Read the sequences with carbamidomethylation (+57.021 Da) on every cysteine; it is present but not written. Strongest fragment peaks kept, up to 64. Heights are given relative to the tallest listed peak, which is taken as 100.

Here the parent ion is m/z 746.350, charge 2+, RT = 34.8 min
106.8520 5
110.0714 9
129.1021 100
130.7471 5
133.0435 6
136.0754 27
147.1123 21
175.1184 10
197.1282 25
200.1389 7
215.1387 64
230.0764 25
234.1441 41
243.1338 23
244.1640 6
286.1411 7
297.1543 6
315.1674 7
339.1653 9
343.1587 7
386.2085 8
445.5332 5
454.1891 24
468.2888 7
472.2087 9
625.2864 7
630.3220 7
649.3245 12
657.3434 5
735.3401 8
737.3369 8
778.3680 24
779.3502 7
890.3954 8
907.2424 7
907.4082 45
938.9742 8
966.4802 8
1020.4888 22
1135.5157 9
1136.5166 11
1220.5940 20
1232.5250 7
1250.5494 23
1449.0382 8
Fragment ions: 129.1021 [y1-H2O], 215.1387 [a2], 907.4082 [y8], 234.1441 [y2], 230.0764 [ND internal], 778.3680 [y7], 454.1891 [b4-H2O], 243.1338 [b2], 1020.4888 [y9], 147.1123 [y1], 649.3245 [y6], 1136.5166 [y10 isotope], 339.1653 [b3-H2O], 1135.5157 [y10], 472.2087 [b4], 737.3369 [precursor-H2O++], 343.1587 [IND internal], 625.2864 [y11++], 1232.5250 [y11-NH3]
Candidates, best first:
1) EINDIEEGRSDSK	almost certain, 99%
Mods: none
Molecular formula: C59H98N18O27
Theoretical neutral mass: 1490.6849 Da
Intensity explained: 65%
Cleavages seen: 8 of 12
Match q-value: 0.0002

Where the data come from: The sample was taken from Mytilus edulis. The sample: material: digestive gland mitochondria; extract: phosphoprotein enrichment; treatment: normoxic control. Proteolytic enzyme: trypsin. Measurements were performed with Q Exactive as the instrument.